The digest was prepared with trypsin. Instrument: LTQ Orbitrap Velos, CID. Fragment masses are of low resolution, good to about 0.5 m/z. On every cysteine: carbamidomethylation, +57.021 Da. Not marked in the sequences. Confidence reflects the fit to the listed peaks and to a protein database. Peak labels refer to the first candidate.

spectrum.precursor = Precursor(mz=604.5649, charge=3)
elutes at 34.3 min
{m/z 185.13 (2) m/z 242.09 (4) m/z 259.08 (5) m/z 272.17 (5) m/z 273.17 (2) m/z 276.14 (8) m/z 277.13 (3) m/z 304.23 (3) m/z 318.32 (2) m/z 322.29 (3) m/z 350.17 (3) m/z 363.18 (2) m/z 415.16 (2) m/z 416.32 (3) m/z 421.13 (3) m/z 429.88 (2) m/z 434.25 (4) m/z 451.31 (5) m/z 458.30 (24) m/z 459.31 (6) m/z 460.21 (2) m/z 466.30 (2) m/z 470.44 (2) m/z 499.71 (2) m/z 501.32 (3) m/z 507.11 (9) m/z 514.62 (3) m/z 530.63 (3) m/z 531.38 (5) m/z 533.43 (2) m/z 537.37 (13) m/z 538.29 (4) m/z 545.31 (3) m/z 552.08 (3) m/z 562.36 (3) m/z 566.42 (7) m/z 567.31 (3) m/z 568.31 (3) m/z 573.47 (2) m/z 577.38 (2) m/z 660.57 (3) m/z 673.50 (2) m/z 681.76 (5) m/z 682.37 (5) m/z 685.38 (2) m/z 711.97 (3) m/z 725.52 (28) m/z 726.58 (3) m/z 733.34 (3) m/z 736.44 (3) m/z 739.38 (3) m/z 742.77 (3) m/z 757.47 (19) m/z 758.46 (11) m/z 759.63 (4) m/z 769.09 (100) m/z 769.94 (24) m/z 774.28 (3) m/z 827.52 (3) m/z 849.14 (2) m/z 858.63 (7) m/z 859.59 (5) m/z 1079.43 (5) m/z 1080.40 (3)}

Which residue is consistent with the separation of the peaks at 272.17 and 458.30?
The gap amounts to 186.13; the matching residue is tryptophan (W) at residue mass 186.08.

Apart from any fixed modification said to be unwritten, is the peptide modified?
Modifications to report: none.

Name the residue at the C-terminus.
P, that is, proline.

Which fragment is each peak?
y2: 272.17
y3: 458.30
y5: 733.34
y8(2+): 537.37
y11(2+): 725.52
y12(2+): 769.09
b2: 276.14
b3: 363.18
b6: 739.38
b9: 1079.43
y12-H2O(3+): 507.11
y3+i: 459.31
b9+i: 1080.40

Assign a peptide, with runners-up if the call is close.
- DCSSCEPKDCDWRP: near certain